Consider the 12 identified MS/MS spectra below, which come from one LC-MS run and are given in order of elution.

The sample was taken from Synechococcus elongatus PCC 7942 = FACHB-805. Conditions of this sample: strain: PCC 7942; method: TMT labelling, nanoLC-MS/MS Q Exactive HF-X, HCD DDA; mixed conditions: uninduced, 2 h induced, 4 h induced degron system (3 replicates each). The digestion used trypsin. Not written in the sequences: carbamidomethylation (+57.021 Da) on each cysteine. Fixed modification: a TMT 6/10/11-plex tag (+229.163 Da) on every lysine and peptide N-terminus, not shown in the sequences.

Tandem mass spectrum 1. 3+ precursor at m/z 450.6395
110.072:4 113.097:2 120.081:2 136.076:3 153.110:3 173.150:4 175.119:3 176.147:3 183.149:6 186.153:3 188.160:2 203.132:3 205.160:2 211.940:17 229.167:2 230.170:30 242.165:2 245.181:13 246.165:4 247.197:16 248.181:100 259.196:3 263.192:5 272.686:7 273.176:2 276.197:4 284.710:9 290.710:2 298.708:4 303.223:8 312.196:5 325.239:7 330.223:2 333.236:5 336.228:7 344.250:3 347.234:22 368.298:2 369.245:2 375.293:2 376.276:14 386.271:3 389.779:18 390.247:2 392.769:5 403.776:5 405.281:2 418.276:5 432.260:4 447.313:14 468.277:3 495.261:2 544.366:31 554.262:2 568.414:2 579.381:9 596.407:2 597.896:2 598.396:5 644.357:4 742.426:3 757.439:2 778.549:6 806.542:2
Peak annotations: {"376.276": "y1", "447.313": "y2", "544.366": "y3", "272.686": "y3²⁺", "386.271": "b1", "242.165": "b2²⁺", "596.407": "b3", "298.708": "b3²⁺", "347.234": "b4²⁺", "806.542": "b5", "403.776": "b5²⁺", "369.245": "y5-NH3²⁺", "579.381": "b3-NH3", "568.414": "a3", "778.549": "a5", "230.170": "cleaved tag"}
Hits:
  RPIPIPAK (prob. 0.99)

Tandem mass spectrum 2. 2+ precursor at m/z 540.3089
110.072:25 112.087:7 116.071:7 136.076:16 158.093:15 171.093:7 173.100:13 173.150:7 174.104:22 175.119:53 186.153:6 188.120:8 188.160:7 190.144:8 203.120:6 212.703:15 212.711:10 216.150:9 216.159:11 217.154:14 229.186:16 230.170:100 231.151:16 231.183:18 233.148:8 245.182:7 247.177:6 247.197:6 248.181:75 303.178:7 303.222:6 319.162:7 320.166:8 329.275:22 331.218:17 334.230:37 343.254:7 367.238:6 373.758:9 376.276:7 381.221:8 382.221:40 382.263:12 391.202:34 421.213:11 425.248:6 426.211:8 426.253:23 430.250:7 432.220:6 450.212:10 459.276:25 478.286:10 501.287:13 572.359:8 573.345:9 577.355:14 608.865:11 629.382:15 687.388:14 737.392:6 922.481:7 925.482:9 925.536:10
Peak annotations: {"175.119": "y1", "331.218": "b1", "478.286": "b2", "577.355": "b3", "158.093": "y1-NH3", "303.222": "a1", "112.087": "Imm-R-NH3", "230.170": "cleaved tag"}
Hits:
  TFVVGGDR (prob. 0.90)

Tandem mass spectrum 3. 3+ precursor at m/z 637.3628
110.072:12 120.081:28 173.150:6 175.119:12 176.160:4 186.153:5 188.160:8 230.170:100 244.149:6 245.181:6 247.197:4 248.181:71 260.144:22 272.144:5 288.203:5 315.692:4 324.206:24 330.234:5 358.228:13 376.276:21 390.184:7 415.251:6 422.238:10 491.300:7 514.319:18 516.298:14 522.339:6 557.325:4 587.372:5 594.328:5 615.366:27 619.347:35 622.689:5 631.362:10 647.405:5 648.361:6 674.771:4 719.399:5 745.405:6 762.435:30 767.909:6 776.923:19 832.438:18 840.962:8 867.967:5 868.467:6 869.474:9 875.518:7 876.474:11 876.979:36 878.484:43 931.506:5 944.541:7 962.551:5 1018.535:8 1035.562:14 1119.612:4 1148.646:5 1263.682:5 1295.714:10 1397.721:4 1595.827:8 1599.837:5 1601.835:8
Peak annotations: {"376.276": "y1", "491.300": "y2", "647.405": "y3", "324.206": "y3²⁺", "1035.562": "y7", "1295.714": "y9", "648.361": "y9²⁺", "776.923": "y12²⁺", "358.228": "b1", "415.251": "b2", "516.298": "b3", "615.366": "b4", "762.435": "b5", "875.518": "b6", "962.551": "b7", "1148.646": "b9", "1263.682": "b10", "767.909": "b12²⁺", "315.692": "y3-NH3²⁺", "832.438": "y5-NH3", "931.506": "y6-NH3", "1018.535": "y7-NH3", "745.405": "b5-NH3", "944.541": "b7-H2O", "330.234": "a1", "587.372": "a4", "631.362": "parent-H2O³⁺", "120.081": "Imm-F", "230.170": "cleaved tag"}
Hits:
  QGTVFISVSDRDK (prob. 0.99)

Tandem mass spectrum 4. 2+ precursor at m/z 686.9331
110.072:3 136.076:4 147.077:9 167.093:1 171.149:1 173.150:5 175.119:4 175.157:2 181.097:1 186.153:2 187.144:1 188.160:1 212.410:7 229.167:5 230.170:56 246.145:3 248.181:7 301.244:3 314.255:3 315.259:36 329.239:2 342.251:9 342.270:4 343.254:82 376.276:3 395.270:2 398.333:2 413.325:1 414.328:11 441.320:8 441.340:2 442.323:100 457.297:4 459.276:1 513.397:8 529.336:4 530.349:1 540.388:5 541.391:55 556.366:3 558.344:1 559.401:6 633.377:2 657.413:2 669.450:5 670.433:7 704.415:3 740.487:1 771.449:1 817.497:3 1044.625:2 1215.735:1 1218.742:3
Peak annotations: {"376.276": "y1", "633.377": "y3", "704.415": "y4", "817.497": "y5", "1044.625": "y7", "329.239": "b1", "457.297": "b2", "556.366": "b3", "669.450": "b4", "740.487": "b5", "301.244": "a1", "230.170": "cleaved tag"}
Hits:
  VQVLAQEK (prob. 0.90)

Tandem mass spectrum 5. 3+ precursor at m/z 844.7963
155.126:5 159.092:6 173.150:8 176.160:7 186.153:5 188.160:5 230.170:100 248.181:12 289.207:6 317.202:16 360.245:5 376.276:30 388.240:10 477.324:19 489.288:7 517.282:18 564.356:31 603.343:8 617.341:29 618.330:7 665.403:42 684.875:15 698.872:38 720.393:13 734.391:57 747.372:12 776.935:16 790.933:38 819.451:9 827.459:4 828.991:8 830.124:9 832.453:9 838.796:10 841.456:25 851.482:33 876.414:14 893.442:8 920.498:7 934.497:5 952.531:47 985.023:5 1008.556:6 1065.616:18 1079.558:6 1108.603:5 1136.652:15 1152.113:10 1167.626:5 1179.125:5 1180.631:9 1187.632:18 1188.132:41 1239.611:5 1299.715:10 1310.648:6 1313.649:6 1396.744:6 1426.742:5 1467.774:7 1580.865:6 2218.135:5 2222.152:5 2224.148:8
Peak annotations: {"376.276": "y1", "477.324": "y2", "564.356": "y3", "665.403": "y4", "851.482": "y5", "952.531": "y6", "1065.616": "y7", "1136.652": "y8", "1299.715": "y9", "828.991": "y10²⁺", "1008.556": "y13²⁺", "1108.603": "y15²⁺", "317.202": "b1", "388.240": "b2", "517.282": "b3", "618.330": "b4", "747.372": "b5", "876.414": "b6", "617.341": "b7²⁺", "1396.744": "b8", "698.872": "b8²⁺", "1467.774": "b9", "734.391": "b9²⁺", "1580.865": "b10", "790.933": "b10²⁺", "841.456": "b11²⁺", "934.497": "b12²⁺", "985.023": "b13²⁺", "832.453": "b11-H2O²⁺", "289.207": "a1", "360.245": "a2", "489.288": "a3", "838.796": "parent-H2O³⁺", "159.092": "Imm-W", "230.170": "cleaved tag"}
Hits:
  SAETEEKYAITWTSTK (prob. 0.99)

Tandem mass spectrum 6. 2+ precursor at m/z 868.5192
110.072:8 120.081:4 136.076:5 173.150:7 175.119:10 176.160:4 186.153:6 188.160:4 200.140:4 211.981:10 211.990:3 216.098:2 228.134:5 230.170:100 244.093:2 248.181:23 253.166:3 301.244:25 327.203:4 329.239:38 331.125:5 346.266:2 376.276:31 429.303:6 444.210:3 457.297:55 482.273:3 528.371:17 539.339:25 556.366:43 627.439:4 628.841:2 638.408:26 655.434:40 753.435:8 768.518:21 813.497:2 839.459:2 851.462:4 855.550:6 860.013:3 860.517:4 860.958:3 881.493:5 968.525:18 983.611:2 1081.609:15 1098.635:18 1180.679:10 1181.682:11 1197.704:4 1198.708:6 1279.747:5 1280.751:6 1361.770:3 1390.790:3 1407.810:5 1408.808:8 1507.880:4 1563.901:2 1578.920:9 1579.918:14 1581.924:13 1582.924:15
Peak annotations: {"376.276": "y1", "539.339": "y2", "638.408": "y3", "753.435": "y4", "881.493": "y5", "968.525": "y6", "1081.609": "y7", "1180.679": "y8", "1279.747": "y9", "1407.810": "y10", "329.239": "b1", "457.297": "b2", "556.366": "b3", "655.434": "b4", "768.518": "b5", "855.550": "b6", "983.611": "b7", "1098.635": "b8", "1197.704": "b9", "1390.790": "y10-NH3", "301.244": "a1", "429.303": "a2", "528.371": "a3", "627.439": "a4", "860.013": "parent-NH3²⁺", "200.140": "internal-QV-CO", "216.098": "internal-SQ", "228.134": "internal-QV", "244.093": "internal-QD", "327.203": "internal-QVV", "331.125": "internal-SQD", "444.210": "internal-LSQD", "136.076": "Imm-Y", "230.170": "cleaved tag", "860.517": "parent-NH3²⁺ isotope", "1181.682": "y8 isotope", "1198.708": "b9 isotope", "1280.751": "y9 isotope", "1408.808": "y10 isotope"}
Hits:
  VQVVLSQDVYK (prob. 0.99)

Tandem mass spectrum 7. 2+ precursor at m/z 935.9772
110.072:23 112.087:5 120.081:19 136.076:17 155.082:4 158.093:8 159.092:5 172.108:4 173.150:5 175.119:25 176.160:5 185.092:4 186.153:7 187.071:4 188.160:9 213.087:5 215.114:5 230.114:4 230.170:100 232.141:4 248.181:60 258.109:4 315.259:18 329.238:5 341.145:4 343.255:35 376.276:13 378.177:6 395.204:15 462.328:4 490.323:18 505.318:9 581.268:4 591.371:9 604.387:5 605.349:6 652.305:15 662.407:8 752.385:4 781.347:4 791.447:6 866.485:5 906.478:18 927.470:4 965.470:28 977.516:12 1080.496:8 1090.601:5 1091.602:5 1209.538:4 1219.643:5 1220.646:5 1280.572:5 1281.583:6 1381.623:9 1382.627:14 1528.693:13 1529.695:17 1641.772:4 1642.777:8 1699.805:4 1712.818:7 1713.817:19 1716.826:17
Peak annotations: {"175.119": "y1", "232.141": "y2", "395.204": "y3", "581.268": "y5", "652.305": "y6", "781.347": "y7", "965.470": "y9", "1080.496": "y10", "1209.538": "y11", "1280.572": "y12", "1381.623": "y13", "1528.693": "y14", "343.255": "b1", "490.323": "b2", "591.371": "b3", "662.407": "b4", "791.447": "b5", "906.478": "b6", "977.516": "b7", "1090.601": "b8", "1219.643": "b9", "158.093": "y1-NH3", "215.114": "y2-NH3", "378.177": "y3-NH3", "315.259": "a1", "462.328": "a2", "187.071": "internal-DA", "258.109": "internal-EAG", "112.087": "Imm-R-NH3", "120.081": "Imm-F", "136.076": "Imm-Y", "230.170": "cleaved tag", "1091.602": "b8 isotope", "1220.646": "b9 isotope", "1281.583": "y12 isotope", "1382.627": "y13 isotope", "1529.695": "y14 isotope"}
Hits:
  LFTAEDALEAGEYGR (prob. 0.99)

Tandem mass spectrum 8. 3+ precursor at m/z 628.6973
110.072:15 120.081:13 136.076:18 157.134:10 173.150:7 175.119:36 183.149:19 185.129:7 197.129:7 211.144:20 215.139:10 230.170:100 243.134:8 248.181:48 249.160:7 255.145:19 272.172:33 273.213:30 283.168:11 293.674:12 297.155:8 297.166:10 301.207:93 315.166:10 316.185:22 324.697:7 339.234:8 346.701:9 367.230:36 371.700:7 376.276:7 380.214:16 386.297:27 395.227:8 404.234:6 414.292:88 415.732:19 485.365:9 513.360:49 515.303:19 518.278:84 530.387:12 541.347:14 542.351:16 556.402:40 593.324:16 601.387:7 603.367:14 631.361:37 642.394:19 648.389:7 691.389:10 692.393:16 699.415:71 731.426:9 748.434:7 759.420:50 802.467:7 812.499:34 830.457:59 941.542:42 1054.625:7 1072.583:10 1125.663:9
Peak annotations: {"175.119": "y1", "272.172": "y2", "642.394": "y6", "699.415": "y7", "812.499": "y8", "941.542": "y9", "1054.625": "y10", "1125.663": "y11", "404.234": "b2", "518.278": "b3", "631.361": "b4", "759.420": "b5", "830.457": "b6", "1072.583": "b8", "255.145": "y2-NH3", "603.367": "a4", "731.426": "a5", "802.467": "a6", "297.155": "internal-SNL-H2O", "315.166": "internal-SNL", "230.170": "cleaved tag"}
Hits:
  SSNLQAIEIGGSLIPR (prob. 0.99)

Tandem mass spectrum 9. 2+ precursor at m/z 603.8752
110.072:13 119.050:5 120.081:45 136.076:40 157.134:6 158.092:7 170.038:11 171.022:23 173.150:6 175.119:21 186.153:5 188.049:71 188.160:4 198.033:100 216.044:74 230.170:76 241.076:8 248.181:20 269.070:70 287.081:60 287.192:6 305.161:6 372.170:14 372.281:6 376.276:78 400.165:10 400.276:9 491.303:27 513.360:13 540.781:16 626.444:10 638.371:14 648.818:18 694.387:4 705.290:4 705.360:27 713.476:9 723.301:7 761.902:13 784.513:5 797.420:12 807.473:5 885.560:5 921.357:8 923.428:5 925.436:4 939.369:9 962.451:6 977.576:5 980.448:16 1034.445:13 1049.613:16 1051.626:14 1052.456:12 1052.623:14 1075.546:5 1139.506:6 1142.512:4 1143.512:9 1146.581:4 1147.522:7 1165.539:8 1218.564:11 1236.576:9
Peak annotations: {"175.119": "y1", "694.387": "y6", "807.473": "y7", "287.192": "b1", "400.276": "b2", "513.360": "b3", "626.444": "b4", "713.476": "b5", "784.513": "b6", "885.560": "b7", "158.092": "y1-NH3", "305.161": "y2-NH3", "372.281": "a2", "120.081": "Imm-F", "230.170": "cleaved tag"}
Hits:
  GLLLSATFR (prob. 0.90)

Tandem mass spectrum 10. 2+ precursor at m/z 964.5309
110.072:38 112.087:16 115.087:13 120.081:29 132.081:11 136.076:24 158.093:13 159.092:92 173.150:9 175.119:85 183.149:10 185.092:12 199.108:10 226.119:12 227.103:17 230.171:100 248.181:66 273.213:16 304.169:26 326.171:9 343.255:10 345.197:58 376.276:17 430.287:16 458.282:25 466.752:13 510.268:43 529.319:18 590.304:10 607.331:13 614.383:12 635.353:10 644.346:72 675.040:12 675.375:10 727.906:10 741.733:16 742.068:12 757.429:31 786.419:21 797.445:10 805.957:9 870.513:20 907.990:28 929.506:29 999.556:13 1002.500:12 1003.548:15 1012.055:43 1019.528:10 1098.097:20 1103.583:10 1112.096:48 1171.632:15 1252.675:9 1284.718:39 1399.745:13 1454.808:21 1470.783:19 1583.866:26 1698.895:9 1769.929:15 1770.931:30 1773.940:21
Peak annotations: {"929.506": "y8", "1171.632": "y10", "1284.718": "y11", "1399.745": "y12", "1470.783": "y13", "1583.866": "y14", "345.197": "b1", "458.282": "b2", "529.319": "b3", "644.346": "b4", "757.429": "b5", "870.513": "b6", "999.556": "b7", "635.353": "b9²⁺", "797.445": "y7-H2O", "1252.675": "b9-NH3", "430.287": "a2", "112.087": "Imm-R-NH3", "230.171": "cleaved tag"}
Hits:
  DLADLIENRPESLTL (prob. 0.99)

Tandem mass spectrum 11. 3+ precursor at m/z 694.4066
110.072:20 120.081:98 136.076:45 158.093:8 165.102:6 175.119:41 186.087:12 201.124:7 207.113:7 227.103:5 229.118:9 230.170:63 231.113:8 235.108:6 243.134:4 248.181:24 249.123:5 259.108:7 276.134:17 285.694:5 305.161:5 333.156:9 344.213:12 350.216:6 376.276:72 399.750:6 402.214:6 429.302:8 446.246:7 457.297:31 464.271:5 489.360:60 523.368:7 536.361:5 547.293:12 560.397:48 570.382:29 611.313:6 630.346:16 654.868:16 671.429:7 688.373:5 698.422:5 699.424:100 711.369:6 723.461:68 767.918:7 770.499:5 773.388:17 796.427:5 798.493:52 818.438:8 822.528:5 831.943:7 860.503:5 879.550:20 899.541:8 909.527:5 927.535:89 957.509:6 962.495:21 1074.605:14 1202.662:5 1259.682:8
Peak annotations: {"376.276": "y1", "489.360": "y2", "560.397": "y3", "723.461": "y4", "822.528": "y5", "879.550": "y6", "344.213": "b1", "457.297": "b2", "570.382": "b3", "699.424": "b4", "798.493": "b5", "927.535": "b6", "1074.605": "b7", "1202.662": "b8", "1259.682": "b9", "860.503": "y13-H2O²⁺", "909.527": "b6-H2O", "429.302": "a2", "671.429": "a4", "770.499": "a5", "899.541": "a6", "158.093": "internal-QG-CO", "186.087": "internal-QG", "201.124": "internal-EV-CO", "207.113": "internal-YA-CO", "229.118": "internal-EV", "235.108": "internal-YA", "243.134": "internal-LE", "276.134": "internal-FQ", "333.156": "internal-FQG", "120.081": "Imm-F", "136.076": "Imm-Y", "230.170": "cleaved tag"}
Hits:
  NILEVEFQGVYALK (prob. 0.99)

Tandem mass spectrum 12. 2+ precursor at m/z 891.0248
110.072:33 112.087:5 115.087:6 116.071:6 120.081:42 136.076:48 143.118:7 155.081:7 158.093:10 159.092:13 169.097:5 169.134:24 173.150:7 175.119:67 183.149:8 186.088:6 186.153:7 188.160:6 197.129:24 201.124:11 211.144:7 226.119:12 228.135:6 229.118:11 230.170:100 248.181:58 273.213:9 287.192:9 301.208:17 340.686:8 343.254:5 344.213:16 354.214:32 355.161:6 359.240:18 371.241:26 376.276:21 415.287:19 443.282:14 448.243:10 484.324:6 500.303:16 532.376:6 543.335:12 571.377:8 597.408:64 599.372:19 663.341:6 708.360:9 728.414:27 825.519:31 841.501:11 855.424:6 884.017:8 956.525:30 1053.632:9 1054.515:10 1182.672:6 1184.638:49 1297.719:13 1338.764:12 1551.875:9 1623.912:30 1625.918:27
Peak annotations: {"175.119": "y1", "371.241": "y3", "484.324": "y4", "597.408": "y5", "825.519": "y7", "1053.632": "y9", "1182.672": "y10", "1338.764": "y12", "287.192": "b1", "344.213": "b2", "443.282": "b3", "500.303": "b4", "599.372": "b5", "728.414": "b6", "841.501": "b7", "956.525": "b8", "1184.638": "b10", "1297.719": "b11", "158.093": "y1-NH3", "354.214": "y3-NH3", "415.287": "a3", "571.377": "a5", "169.134": "internal-PV-CO", "183.149": "internal-IP-CO", "197.129": "internal-PV", "201.124": "internal-VE-CO", "211.144": "internal-IP", "229.118": "internal-VE", "112.087": "Imm-R-NH3", "230.170": "cleaved tag"}
Hits:
  GGVGVELDLDLIPVR (prob. 0.99)